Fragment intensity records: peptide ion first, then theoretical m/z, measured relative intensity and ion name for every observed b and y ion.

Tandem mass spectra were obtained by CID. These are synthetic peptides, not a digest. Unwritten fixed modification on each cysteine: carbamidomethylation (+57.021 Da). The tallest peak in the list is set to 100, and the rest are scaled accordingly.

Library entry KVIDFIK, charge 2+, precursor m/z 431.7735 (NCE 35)
147.113 13 y1
228.171 6 b2
407.265 48 y3
456.282 32 b4
522.292 10 y4
603.350 6 b5
635.376 84 y5
716.434 26 b6
734.445 100 y6

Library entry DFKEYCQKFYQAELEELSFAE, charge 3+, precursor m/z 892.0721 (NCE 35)
366.166 5 y3
391.198 1 b3
453.198 6 y4
520.240 1 b4
550.247 2 b8++
566.282 7 y5
623.782 4 b9++
683.304 4 b5
695.325 8 y6
705.313 3 b10++
769.343 14 b11++
804.861 15 b12++
824.367 10 y7
843.334 54 b6
852.412 3 y14++
869.383 25 b13++
916.441 2 y15++
925.925 22 b14++
937.451 7 y8
971.393 3 b7
990.446 32 b15++
1054.967 36 b16++
1066.494 4 y9
1077.988 2 y17++
1099.488 3 b8
1111.509 68 b17++
1137.531 13 y10
1142.509 3 y18++
1155.025 60 b18++
1206.557 3 y19++
1228.559 100 b19++
1264.078 55 b20++
1265.590 40 y11
1428.653 2 y12

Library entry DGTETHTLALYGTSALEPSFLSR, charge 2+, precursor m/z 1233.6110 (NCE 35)
641.253 4 b6
706.388 100 y6
714.362 1 y13++
724.339 5 b14++
742.300 8 b7
759.857 1 b15++
835.431 36 y7
855.384 23 b8
880.921 2 b17++
926.421 31 b9
948.515 22 y8
972.963 5 b19++
982.018 14 y18++
1019.552 21 y9
1032.542 4 y19++
1039.505 41 b10
1103.039 2 b21++
1106.584 27 y10
1146.555 3 b22++
1176.098 50 y22++
1202.569 65 b11
1207.632 19 y11
1259.590 14 b12
1264.653 91 y12
1360.638 9 b13
1427.717 77 y13
1447.670 4 b14
1518.707 3 b15
1540.801 34 y14
1611.838 50 y15
1631.791 17 b16
1724.922 21 y16
1760.834 47 b17
1825.969 9 y17
1944.919 1 b19

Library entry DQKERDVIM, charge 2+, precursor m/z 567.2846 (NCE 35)
244.093 14 b2
263.142 15 y2
329.169 2 b5++
362.211 2 y3
372.188 3 b3
386.683 6 b6++
436.217 17 b7++
445.742 15 y7++
492.759 100 b8++
501.230 64 b4
509.771 59 y8++
633.339 8 y5
657.331 4 b5
762.381 14 y6
772.358 13 b6
871.427 28 b7
890.476 11 y7
984.511 9 b8

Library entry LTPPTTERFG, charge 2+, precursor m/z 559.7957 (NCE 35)
215.139 1 b2
452.730 100 y8++
807.400 1 y7
904.452 5 y8

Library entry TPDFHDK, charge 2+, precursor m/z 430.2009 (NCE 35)
147.113 5 y1
199.108 9 b2
262.140 8 y2
273.637 7 y4++
314.135 5 b3
331.151 18 y5++
357.148 2 b6++
379.677 100 y6++
399.199 11 y3
461.203 5 b4
546.267 13 y4
598.262 5 b5
661.294 35 y5
713.289 13 b6
758.347 8 y6

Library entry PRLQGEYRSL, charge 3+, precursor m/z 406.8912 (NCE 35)
132.102 3 y1
219.134 3 y2
248.156 29 b4++
254.161 25 b2
269.653 14 y4++
276.666 8 b5++
334.174 5 y5++
341.188 61 b6++
362.685 17 y6++
367.245 8 b3
375.235 20 y3
422.719 8 b7++
426.714 5 y7++
483.256 15 y8++
495.304 25 b4
500.770 7 b8++
538.298 100 y4
544.286 12 b9++
552.325 14 b5
561.307 15 y9++
667.341 12 y5
681.368 10 b6
724.362 29 y6

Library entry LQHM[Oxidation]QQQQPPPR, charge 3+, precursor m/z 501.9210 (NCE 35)
233.642 12 y4++
242.150 2 b2
272.172 2 y2
327.655 1 b5++
361.701 2 y6++
369.224 9 y3
379.209 2 b3
391.684 5 b6++
425.730 2 y7++
455.714 27 b7++
466.277 100 y4
519.743 63 b8++
526.244 2 b4
563.277 3 y9++
568.269 4 b9++
594.336 16 y5
631.807 3 y10++
654.303 4 b5
722.394 4 y6
782.361 6 b6
910.420 4 b7
1038.479 4 b8

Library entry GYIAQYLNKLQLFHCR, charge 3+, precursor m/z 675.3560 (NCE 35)
221.092 10 b2
236.608 2 y3++
310.142 6 y4++
334.176 17 b3
335.150 11 y2
366.684 5 y5++
405.213 10 b4
430.713 3 y6++
472.209 22 y3
487.255 2 y7++
526.282 10 b9++
533.272 8 b5
551.303 8 y8++
582.824 11 b10++
608.324 22 y9++
619.277 40 y4
646.854 16 b11++
664.866 40 y10++
696.335 5 b6
703.396 5 b12++
732.361 33 y5
746.398 69 y11++
776.930 1 b13++
809.419 5 b7
810.427 67 y12++
845.946 100 y13++
860.420 24 y6
902.488 49 y14++
923.462 5 b8
925.475 5 b15++
973.504 6 y7
984.020 1 y15++
1051.557 5 b9
1164.641 7 b10
1292.700 3 b11
1405.784 3 b12

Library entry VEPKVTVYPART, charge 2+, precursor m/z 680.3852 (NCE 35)
444.257 7 y4
507.287 4 b9++
517.803 2 y9++
553.334 6 b5
566.330 100 y10++
607.320 14 y5
620.856 4 b11++
630.851 1 y11++
654.382 2 b6
706.388 5 y6
753.451 2 b7
807.436 22 y7
906.504 16 y8
916.514 2 b8
1131.652 4 y10

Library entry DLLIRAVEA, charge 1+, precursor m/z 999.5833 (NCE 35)
342.202 2 b3
455.286 2 b4
611.388 10 b5
658.388 2 y6
771.472 5 y7
781.493 3 b7
884.556 100 y8
910.536 37 b8

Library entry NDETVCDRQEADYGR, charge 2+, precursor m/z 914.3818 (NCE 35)
359.120 2 b3
395.204 85 y3
460.167 1 b4
497.739 26 y8++
510.231 3 y4
559.236 2 b5
581.268 15 y5
710.310 4 y6
735.326 12 y12++
799.847 100 y13++
834.293 6 b7
838.369 9 y7
857.360 4 y14++
990.395 5 b8
994.470 19 y8
1118.453 2 b9
1247.496 15 b10
1318.533 4 b11
1433.560 82 b12
1596.623 2 b13
1653.645 2 b14

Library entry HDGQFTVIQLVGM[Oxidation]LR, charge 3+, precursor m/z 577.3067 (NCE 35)
175.119 3 y1
288.203 9 y2
296.168 2 y5++
343.648 1 b6++
352.710 5 y6++
393.182 11 b7++
416.739 7 y7++
435.238 14 y3
449.725 31 b8++
473.281 9 y8++
492.260 100 y4
513.754 19 b9++
522.815 2 y9++
570.296 21 b10++
585.242 1 b5
591.328 62 y5
619.830 85 b11++
648.341 18 b12++
686.289 5 b6
704.412 25 y6
721.858 25 b13++
778.401 27 b14++
785.358 23 b7
832.471 15 y7
898.442 8 b8
945.555 3 y8
1026.500 10 b9
1139.584 4 b10